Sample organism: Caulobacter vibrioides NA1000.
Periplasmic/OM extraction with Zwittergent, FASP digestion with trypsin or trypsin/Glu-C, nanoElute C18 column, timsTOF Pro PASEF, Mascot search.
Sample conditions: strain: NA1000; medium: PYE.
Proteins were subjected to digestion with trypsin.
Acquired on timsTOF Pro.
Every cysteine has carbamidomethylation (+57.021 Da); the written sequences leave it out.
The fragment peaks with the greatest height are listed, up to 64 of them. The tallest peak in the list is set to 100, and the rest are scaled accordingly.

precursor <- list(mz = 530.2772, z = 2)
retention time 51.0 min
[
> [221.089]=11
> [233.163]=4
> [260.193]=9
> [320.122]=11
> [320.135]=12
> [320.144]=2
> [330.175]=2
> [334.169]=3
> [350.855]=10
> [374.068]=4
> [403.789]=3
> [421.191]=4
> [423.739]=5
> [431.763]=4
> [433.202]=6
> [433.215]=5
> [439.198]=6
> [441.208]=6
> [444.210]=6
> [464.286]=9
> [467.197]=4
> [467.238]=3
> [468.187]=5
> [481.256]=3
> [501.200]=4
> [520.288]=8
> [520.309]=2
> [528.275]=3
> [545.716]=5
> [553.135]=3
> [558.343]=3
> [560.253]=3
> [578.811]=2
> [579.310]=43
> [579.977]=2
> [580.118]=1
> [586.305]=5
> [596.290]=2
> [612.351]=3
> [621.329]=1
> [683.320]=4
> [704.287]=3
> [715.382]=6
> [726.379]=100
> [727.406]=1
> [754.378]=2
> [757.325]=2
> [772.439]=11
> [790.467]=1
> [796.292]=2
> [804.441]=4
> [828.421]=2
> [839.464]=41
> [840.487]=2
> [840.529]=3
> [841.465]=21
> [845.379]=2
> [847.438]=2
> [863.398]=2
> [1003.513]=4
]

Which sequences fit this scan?
GYLFDGFLK 99%

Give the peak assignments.
b2 at 221.09, y2 at 260.19, FDG internal at 320.12, b3 at 334.17, y4 at 464.29, y5 at 579.31, y6 at 726.38, y7 at 839.46

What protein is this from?
Zinc-finger protein (CCNA_03512, A0A0H3CDH3), residues 21 to 29.

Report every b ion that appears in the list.
b2 and b3.

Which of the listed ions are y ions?
y2, y4, y5, y6 and y7.